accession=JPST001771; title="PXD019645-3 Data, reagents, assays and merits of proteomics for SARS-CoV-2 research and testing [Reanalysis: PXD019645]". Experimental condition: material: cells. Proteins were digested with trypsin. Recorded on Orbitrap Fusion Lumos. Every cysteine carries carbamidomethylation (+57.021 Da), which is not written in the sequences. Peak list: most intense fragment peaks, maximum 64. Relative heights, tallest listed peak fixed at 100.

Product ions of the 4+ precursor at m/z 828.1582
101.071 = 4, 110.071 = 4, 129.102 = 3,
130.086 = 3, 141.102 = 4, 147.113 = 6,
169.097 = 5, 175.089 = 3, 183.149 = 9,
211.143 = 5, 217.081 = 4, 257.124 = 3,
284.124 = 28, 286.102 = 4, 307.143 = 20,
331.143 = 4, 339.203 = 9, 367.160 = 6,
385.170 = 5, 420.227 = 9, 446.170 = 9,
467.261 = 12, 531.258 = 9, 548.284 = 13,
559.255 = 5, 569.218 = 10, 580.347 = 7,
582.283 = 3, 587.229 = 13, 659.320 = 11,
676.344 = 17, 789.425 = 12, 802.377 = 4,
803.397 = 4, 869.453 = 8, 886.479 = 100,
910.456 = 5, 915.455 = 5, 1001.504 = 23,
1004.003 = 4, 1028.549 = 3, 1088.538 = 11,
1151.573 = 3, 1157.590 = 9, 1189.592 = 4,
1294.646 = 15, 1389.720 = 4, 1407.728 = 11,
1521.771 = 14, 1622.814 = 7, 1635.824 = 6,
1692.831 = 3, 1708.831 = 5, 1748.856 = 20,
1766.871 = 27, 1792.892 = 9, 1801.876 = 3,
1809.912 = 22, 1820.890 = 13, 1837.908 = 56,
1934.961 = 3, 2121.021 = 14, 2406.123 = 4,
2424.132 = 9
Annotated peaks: 147.113 y1 +K | 307.143 y2 +C | 420.227 y3 +I | 548.284 y4 +Q | 676.344 y5 +Q | 789.425 y6 +L | 886.479 y7 +P | 1001.504 y8 +D | 1088.538 y9 +S | 1189.592 y10 +T | 331.143 b3 +MAQ | 446.170 b4 +D | 559.255 b5 +L | 802.377 b7 +KD | 915.455 b8 +I | 1028.549 b9 +I | 1157.590 b10 +E | 1294.646 b11 +H | 1407.728 b12 +L | 1521.771 b13 +N | 1622.814 b14 +T | 1766.871 b16 +SG | 1837.908 b17 +A | 1934.961 b18 +P | 2121.021 b20 +AD | 2424.132 b23 +TSD | 129.102 y1-H2O | 130.086 y1-NH3 | 531.258 y4-NH3 | 659.320 y5-NH3 | 869.453 y7-NH3 | 1389.720 b12-H2O | 803.397 b14-NH3²⁺ | 1692.831 b15-NH3 | 1748.856 b16-H2O | 1820.890 b17-NH3 | 910.456 b17-H2O²⁺ | 2406.123 b23-H2O | 175.089 a2 | 1809.912 a17 | 141.102 internal-AP-CO | 169.097 internal-AP | 183.149 internal-PL-CO | 211.143 internal-PL | 217.081 internal-DT | 257.124 internal-QQ | 284.124 internal-PAD | 339.203 internal-PLQ | 385.170 internal-PADT | 467.261 internal-PLQQ | 580.347 internal-PLQQI | 587.229 internal-PADTSD | 101.071 immonium Q | 110.071 immonium H
Peptide candidates:
1) MAQDLKDIIEHLNTSGAPADTSDPLQQICK (0.99)
Modified residues: only the fixed ones
Molecular formula: C139H229N39O50S2
Theoretical neutral mass: 3308.6017 Da
Cleavages seen: 24 of 29
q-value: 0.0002
Observed mass: 3308.604 Da
Residues the ladder does not order: M1-Q3, K6-D7, S15-G16, A19-D20